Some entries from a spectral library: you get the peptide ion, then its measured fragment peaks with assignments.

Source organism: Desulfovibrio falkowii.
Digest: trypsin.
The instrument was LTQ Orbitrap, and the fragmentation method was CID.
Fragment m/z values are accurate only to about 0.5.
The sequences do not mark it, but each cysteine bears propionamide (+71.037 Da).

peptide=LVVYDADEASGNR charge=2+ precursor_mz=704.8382
976.2 | 999 b9
658.7 | 905
687.2 | 631
686.2 | 527
695.7 | 519 precursor-18^2+
676.9 | 510
736.8 | 415
598.2 | 359
723.3 | 339
577.9 | 337
428.8 | 320
276.2 | 310
674.4 | 307
723.9 | 287
1092.5 | 286
712.8 | 267
389.2 | 260
668.3 | 252
775.7 | 250
678.7 | 243
1096.9 | 229
1385.4 | 227
819.6 | 227 y8
672.9 | 213
598.9 | 210 y11^2+
826.9 | 209
660.3 | 202
470.9 | 200
1181.9 | 199
363.5 | 196
754.6 | 194
849.7 | 194
979.6 | 177
722.4 | 176
934.3 | 175 y9
324.9 | 172
620.2 | 165
566.2 | 157
980.4 | 154
504.1 | 153 y5
663.7 | 151
433.3 | 149 y4
675.9 | 148
610.2 | 145
458.5 | 143
1120.6 | 141 b11
661.4 | 141
429.5 | 137
740.9 | 137
726.9 | 136
447.1 | 130
650.7 | 130
570.5 | 129
643.9 | 126
223.7 | 124
688.0 | 124
641.5 | 123
495.9 | 121
917.5 | 121
511.2 | 120
913.4 | 120
741.7 | 113
679.5 | 112
317.0 | 112
How sure: 0.99

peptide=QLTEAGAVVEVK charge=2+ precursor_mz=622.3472
613.3 | 999 precursor-18^2+
599.9 | 339 b6
604.1 | 253
701.1 | 150 y7
654.4 | 146
605.2 | 129
609.1 | 94
1002.3 | 94 y10
799.2 | 82
832.5 | 81
958.2 | 78
594.2 | 75
980.5 | 72
575.7 | 65
659.5 | 65
526.1 | 65 b5-17
641.6 | 64
578.9 | 58
554.3 | 58
725.2 | 58
953.3 | 57
664.9 | 56
558.1 | 56
614.9 | 55
625.8 | 55
289.6 | 51
709.2 | 48
704.8 | 48
440.0 | 47
570.0 | 46
772.2 | 45 y8
576.9 | 44
614.2 | 43
640.7 | 43
592.2 | 43
816.4 | 42
606.1 | 42
752.6 | 41
532.5 | 40
775.9 | 40
645.9 | 40
1013.5 | 39
572.8 | 39
540.1 | 38
788.0 | 37
442.3 | 35
671.3 | 35 b7
1068.6 | 35
1080.1 | 34
538.2 | 33
672.0 | 33
710.2 | 32
561.6 | 32
911.1 | 32
196.8 | 31
901.5 | 30
454.3 | 30
595.6 | 30
474.6 | 29
783.2 | 29
886.3 | 29
631.7 | 29
591.1 | 29
558.8 | 28
How sure: 0.99

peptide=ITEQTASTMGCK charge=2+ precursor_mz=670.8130
661.5 | 999 precursor-18^2+
653.0 | 974
697.3 | 697 y6
768.5 | 602 y7
640.4 | 426
554.8 | 393
607.8 | 343
997.3 | 337 y9
610.1 | 334 y5
644.7 | 316
869.6 | 301 y8
1194.2 | 296
563.9 | 289 y10^2+
593.9 | 289
664.4 | 288
527.1 | 221
714.1 | 220
641.6 | 219
690.0 | 218
509.2 | 204 y4
545.5 | 200
636.0 | 197
662.3 | 194
542.4 | 184
614.5 | 184 y11^2+
295.2 | 183
933.8 | 178
708.1 | 178
471.9 | 169
626.5 | 167
663.1 | 165
1025.2 | 159
608.8 | 155
831.5 | 152
623.9 | 150
341.0 | 150
383.9 | 147
649.3 | 145
726.6 | 135
923.6 | 134
439.0 | 134
651.9 | 131
750.5 | 126
1126.6 | 125 y10
321.1 | 118 y2
680.1 | 113
496.7 | 112
963.1 | 108
648.3 | 105
629.3 | 102
655.4 | 101
596.3 | 101
547.8 | 101
1019.8 | 100
606.5 | 99
767.2 | 97
605.4 | 95
599.7 | 95
802.4 | 95
298.5 | 92
718.6 | 92
543.5 | 90
287.9 | 89
530.1 | 88
How sure: 0.99

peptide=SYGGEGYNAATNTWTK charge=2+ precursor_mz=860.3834
1006.4 | 999 y9
816.2 | 891
821.4 | 784 y7
893.1 | 670
1226.6 | 643 y11
750.4 | 612 y6
735.3 | 604 y14^2+
829.1 | 562
1455.3 | 534
882.3 | 514
842.8 | 467
811.2 | 447
879.9 | 442
434.1 | 442 y3
1572.6 | 420
535.3 | 408 y4
845.7 | 384
714.0 | 370
736.0 | 364
696.7 | 348
931.4 | 325
825.4 | 316
1555.4 | 316
822.5 | 313 y7 isotope
894.6 | 313
841.7 | 296
446.1 | 287
770.6 | 284
865.2 | 284
1268.9 | 284
678.8 | 283
1279.1 | 281
914.1 | 281
835.4 | 266
970.5 | 263 b10
796.3 | 263
802.5 | 260
904.3 | 253
632.6 | 252
1231.5 | 249
824.4 | 245
1219.3 | 245
604.9 | 227 y11-18^2+
755.2 | 226
381.5 | 222
834.2 | 221
698.4 | 214
1469.7 | 210 y14
613.7 | 206 y11^2+
791.9 | 203
892.2 | 202 y8
897.6 | 201
1264.1 | 201
1066.2 | 177
796.9 | 176
1355.2 | 173
495.3 | 173
482.3 | 168
1118.1 | 168
1225.6 | 161
1247.9 | 157
1687.1 | 155
1549.4 | 154
862.8 | 150
How sure: 0.99

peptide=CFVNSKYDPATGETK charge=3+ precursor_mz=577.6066
705.7 | 999 y13^2+
805.9 | 877
703.4 | 596 y7
806.5 | 559
514.9 | 540 b8^2+
656.1 | 376 y12^2+
704.8 | 320
322.0 | 142 b2
352.4 | 140 y7^2+
421.2 | 137 b3
1028.3 | 119 b8
779.2 | 114 y14^2+
598.9 | 109 b10^2+ or y11^2+
294.0 | 92 a2
535.5 | 86 y5 or b4
742.2 | 84 b13^2+
908.3 | 80
707.3 | 79
696.6 | 75
981.3 | 72 y9
818.4 | 67 y8
797.0 | 65
733.4 | 58
506.2 | 53
606.4 | 52 y6
216.7 | 52
248.1 | 51 y2
742.9 | 51
750.2 | 46 b6
534.8 | 46
685.5 | 34
608.3 | 33
982.3 | 31 y9 isotope
734.2 | 31
909.3 | 28
555.3 | 26 y10^2+
1029.4 | 26 b8 isotope
367.1 | 25
434.4 | 25 y4
647.0 | 24
343.1 | 22
393.1 | 22
728.4 | 22
448.4 | 21
223.1 | 20
500.8 | 19
566.1 | 19
697.3 | 19
323.1 | 19
563.3 | 19
589.9 | 19
491.1 | 18
622.2 | 18
456.3 | 18
684.8 | 18
560.0 | 18
422.3 | 17 b3 isotope
649.3 | 17
793.4 | 17
819.3 | 17 y8 isotope
568.2 | 16
784.3 | 16
1011.6 | 15
409.9 | 15
How sure: 0.99